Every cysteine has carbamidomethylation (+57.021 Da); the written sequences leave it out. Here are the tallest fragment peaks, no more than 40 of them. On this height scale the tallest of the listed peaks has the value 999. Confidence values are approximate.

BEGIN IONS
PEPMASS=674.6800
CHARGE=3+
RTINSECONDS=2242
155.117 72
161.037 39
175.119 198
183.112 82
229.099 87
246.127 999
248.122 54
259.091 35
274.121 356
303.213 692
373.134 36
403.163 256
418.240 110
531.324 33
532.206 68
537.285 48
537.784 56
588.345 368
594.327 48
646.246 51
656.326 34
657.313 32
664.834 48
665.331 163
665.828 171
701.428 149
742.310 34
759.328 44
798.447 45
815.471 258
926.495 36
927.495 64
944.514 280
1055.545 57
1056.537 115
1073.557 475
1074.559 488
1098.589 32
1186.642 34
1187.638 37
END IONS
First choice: AEKLESEHPDQAQAILSR
Estimated confidence: 0.25
Precursor neutral mass: 2021.018 Da
What each peak is:
m/z 175.119: y1
m/z 1098.589: y10

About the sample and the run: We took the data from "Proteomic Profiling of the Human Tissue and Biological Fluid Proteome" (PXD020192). Organism of origin: Homo sapiens. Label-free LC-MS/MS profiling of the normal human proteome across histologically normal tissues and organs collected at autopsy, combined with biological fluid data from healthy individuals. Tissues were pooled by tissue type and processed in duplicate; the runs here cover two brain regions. Recorded for this sample: material: frontal cortex; clinical group: normal. The enzyme used for digestion was trypsin. Note that the data were acquired on Q Exactive HF with HCD fragmentation.